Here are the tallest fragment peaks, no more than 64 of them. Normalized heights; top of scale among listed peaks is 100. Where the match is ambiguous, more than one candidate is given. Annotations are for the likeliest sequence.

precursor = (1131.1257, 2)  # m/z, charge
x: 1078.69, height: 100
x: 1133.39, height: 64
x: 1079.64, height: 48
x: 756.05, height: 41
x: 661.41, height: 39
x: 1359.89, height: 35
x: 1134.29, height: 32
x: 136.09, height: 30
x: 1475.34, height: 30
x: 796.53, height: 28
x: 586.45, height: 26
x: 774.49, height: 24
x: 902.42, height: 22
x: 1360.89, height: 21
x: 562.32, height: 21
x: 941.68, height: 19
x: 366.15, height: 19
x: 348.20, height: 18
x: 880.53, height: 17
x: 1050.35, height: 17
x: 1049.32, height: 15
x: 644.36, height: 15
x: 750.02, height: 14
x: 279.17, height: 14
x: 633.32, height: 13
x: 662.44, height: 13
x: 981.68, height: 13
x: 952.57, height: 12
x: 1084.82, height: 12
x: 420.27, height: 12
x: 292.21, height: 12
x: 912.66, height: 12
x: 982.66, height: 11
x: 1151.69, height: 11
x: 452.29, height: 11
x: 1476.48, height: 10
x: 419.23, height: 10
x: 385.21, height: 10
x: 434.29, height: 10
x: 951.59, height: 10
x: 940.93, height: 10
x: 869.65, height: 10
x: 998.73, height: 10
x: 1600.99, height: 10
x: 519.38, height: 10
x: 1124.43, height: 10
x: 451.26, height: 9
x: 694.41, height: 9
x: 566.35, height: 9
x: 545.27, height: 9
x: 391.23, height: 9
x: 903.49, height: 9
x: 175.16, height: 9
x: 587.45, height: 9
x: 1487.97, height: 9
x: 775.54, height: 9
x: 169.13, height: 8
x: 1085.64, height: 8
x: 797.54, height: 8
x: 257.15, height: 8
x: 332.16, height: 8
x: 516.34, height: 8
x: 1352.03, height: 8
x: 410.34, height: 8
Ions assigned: y1 +R (175.16), y6 (586.45), y8 +PL (796.53), y11 +PGQ (1078.69), y14 +PAL (1359.89), y15 +Q (1487.97), y16 +I (1600.99), b4 (434.29), b5 +Q (562.32), b6 +V (661.41), b7 +I (774.49), b8 +Q (902.42), y2-NH3 (257.15), b5-NH3 (545.27), b6-NH3 (644.36), a6 (633.32), y10 or b9-H2O (981.68), immonium Y (136.09), y6 M+1 (587.45), b6 M+1 (662.44), b7 M+1 (775.54), y8 M+1 (797.54), b8 M+1 (903.49), y11 M+1 (1079.64), y14 M+1 (1360.89)
Candidate peptides:
- AAYQQVIQPALPGQPLPGASVR 0.90
Molecular formula: C102H165N29O29
Calculated monoisotopic mass: 2260.2328 Da
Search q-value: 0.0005
Taxon: Homo sapiens
Stretches of unproven order: A1-Q4, P9-L11, P12-Q14, P15-L16, P17-V21

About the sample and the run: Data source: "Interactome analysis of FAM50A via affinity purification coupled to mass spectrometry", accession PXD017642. Sample organism: Homo sapiens. Sample conditions: strain: HEK-293T/17; material: cells, whole-cell extract; extract: streptavidin affinity purification, on-bead tryptic digest. Proteolysis: trypsin. MS instrument: Orbitrap Fusion | fragmentation: HCD. The fragment scans are low resolution (about ±0.5 m/z).